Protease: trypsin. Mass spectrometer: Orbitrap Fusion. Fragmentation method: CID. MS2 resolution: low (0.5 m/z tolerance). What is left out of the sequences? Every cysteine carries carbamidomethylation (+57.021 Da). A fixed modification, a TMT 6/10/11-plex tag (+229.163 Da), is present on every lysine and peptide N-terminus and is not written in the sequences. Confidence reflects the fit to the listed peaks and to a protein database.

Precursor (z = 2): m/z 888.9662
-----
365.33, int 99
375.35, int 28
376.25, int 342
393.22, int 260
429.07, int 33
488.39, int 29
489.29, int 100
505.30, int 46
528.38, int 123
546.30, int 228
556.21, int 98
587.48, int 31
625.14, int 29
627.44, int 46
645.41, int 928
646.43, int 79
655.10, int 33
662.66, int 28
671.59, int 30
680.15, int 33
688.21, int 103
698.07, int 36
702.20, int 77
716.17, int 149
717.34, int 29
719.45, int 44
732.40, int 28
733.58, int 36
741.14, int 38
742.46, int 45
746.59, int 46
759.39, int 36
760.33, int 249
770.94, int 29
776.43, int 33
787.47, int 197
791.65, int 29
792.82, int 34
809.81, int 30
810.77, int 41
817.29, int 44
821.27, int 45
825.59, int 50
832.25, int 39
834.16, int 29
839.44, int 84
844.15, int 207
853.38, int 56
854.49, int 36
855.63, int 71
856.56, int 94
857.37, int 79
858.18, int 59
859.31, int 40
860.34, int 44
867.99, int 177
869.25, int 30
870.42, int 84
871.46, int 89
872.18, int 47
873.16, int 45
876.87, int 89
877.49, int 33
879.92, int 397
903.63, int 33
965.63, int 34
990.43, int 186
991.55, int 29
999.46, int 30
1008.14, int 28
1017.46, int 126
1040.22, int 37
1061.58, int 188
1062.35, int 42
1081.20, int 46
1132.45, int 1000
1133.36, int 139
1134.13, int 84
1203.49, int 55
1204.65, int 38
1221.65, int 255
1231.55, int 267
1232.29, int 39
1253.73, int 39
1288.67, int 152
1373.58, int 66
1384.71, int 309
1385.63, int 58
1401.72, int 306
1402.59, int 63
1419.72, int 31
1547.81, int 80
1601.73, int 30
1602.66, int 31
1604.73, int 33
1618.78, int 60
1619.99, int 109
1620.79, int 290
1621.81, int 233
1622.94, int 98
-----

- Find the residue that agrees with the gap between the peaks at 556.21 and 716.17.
  That is a gap of 159.96, so it matches cysteine (C) with carbamidomethylation (residue mass 160.03).

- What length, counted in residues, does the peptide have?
  Number of residues: 11.

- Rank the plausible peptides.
  YYCATEDVGIK (very strong, 99%)

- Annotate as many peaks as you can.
  376.25,y1
489.29,y2
546.30,y3
645.41,y4
760.33,y5
990.43,y7
1061.58,y8
1221.65,y9
1384.71,y10
393.22,b1
556.21,b2
716.17,b3
787.47,b4
1017.46,b6
1132.45,b7
1231.55,b8
1288.67,b9
1401.72,b10
627.44,y4-H2O
742.46,y5-H2O
871.46,y6-H2O
870.42,b5-H2O
999.46,b6-H2O
365.33,a1
688.21,a3
759.39,a4
528.38,y3-H2O or a2
879.92,precursor-H2O++
646.43,y4 13C
717.34,b3 13C
991.55,y7 13C
1133.36,b7 13C
1385.63,y10 13C
1402.59,b10 13C